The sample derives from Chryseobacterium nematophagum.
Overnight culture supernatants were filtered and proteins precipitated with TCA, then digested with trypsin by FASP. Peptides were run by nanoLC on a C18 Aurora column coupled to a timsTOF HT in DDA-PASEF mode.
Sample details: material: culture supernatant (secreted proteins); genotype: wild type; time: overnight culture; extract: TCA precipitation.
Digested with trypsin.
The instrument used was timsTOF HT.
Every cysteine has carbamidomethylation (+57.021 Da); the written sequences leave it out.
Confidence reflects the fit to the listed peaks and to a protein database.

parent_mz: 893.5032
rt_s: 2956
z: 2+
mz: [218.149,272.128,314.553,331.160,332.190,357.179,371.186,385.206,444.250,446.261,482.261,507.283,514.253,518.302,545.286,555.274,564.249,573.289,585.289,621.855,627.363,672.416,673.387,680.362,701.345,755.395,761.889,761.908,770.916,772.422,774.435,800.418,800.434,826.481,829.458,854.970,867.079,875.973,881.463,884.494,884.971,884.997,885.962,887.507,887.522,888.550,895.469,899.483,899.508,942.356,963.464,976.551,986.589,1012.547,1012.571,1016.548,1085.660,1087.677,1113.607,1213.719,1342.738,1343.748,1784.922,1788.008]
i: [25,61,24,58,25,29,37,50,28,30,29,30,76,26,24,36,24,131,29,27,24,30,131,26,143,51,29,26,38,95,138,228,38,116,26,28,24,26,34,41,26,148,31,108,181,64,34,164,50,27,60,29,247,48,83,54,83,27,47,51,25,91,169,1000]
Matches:
- SKDIEQVVITGVADIAK, probability 0.99
PTMs: none; Matched intensity: 44%; Backbone bonds with an ion: 10 of 16; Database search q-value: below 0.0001; Measured neutral mass: 1784.992 Da; Stretches of unproven order: S1-D3, G11-A13, D14-I15, A16-K17
Peak labels:
y2: 218.149
b3: 331.160
internal EQV: 357.179
b4: 444.250
y4: 446.261
b5-H2O: 555.274
b5: 573.289
y7: 673.387
b6: 701.345
a7: 772.422
y8: 774.435
b7: 800.418
b8-H2O: 881.463
precursor-H2O++: 884.494
precursor-NH3++: 884.997
y9: 887.522
b8: 899.483
y10: 986.589
b9: 1012.571
y11: 1085.660
b10: 1113.607
y12: 1213.719